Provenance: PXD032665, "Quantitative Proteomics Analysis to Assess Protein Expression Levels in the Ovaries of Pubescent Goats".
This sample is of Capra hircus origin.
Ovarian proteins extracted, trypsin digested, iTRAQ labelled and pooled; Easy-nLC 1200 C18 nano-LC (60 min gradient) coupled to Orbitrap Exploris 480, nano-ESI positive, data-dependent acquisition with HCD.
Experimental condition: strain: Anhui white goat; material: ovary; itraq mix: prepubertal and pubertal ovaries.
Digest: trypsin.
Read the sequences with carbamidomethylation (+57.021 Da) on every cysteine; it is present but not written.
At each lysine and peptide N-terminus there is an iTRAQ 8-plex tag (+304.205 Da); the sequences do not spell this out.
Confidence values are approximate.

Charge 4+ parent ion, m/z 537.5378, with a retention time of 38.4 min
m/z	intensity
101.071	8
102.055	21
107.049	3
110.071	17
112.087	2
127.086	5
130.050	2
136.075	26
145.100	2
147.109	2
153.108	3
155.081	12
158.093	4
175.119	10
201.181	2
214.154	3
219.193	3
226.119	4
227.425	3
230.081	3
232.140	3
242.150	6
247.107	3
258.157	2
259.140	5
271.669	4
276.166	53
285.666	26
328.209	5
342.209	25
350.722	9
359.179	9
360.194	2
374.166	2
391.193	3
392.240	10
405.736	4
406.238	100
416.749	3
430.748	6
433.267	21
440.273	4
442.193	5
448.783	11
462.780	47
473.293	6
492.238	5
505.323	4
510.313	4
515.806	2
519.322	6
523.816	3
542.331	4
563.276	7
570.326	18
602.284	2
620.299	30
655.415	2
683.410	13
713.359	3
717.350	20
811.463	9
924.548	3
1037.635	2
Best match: QHLQLLYTEPGATDTR
Match confidence: high
Close rivals: none
Theoretical neutral mass: 2146.1325 Da | Bond coverage: 13 of 15 | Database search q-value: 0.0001 | Precursor neutral mass: 2146.122 Da
Fragment annotation:
b_4 2+	406.24
y_2	276.17
b_5 2+	462.78
y_6	620.30
b_2 2+	285.67
imm. Y	136.08
b_3 2+	342.21
imm. E	102.06
b_1	433.27
y_7	717.35
b_2	570.33
imm. H	110.07
b_3	683.41
int(PG)	155.08
y_1	175.12
y_7 2+	359.18
b_4	811.46
imm. Q	101.07
y_5	563.28
b_6 2+	519.32
int(LQ)	242.15
int(PG-CO)	127.09
y_4	492.24
int(PGATD)	442.19
y_2-NH3	259.14
a_2	542.33
int(PGA)	226.12
y_1-NH3	158.09
b_6-H2O 2+	510.31
y_3	391.19
int(LQ-CO)	214.15
b_5	924.55
y_6-H2O	602.28
imm. R-NH3	112.09
a_3	655.42
y_2-H2O	258.16
b_6	1037.64
y_3-NH3	374.17